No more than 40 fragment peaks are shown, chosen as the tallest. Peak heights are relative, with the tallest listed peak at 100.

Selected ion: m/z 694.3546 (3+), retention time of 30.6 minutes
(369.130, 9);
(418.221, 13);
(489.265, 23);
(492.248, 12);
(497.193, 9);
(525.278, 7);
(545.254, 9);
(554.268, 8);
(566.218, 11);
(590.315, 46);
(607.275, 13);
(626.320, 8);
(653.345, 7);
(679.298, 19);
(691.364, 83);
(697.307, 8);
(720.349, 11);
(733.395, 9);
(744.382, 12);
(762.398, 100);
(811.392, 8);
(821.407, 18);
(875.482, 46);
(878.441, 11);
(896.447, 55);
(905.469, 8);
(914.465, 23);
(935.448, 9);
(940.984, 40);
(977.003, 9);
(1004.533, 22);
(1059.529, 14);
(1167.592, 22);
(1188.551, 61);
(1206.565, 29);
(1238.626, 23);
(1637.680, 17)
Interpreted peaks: y5+ 489.265, y6+ 590.315, y7+ 691.364, y8+ 762.398, y9+ 875.482, y10+ 1004.533, y11+ 1167.592, y12+ 1238.626, y17++ 905.469, y18++ 940.984, b9+ 914.465, b11+ 1206.565, y8-H2O+ 744.382, b5-H2O+ 497.193, b7-H2O+ 697.307, b9-H2O+ 896.447, b11-H2O+ 1188.551, internal KAYE 492.248
What it could be:
* EAADQSLKAYEIATTAAEAK [very strong, 99%]
Chemical formula: C89H145N23O34
Calculated mass: 2080.0324 Da
Error: +4.6 ppm
Share of listed intensity explained: 75%
Measured neutral mass: 2080.042 Da

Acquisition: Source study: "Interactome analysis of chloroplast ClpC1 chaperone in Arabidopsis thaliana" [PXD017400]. Derived from Arabidopsis thaliana. Experimental condition: material: rosette leaf, StrepTactin affinity eluate. The proteins were cleaved with trypsin. Spectra from Q Exactive.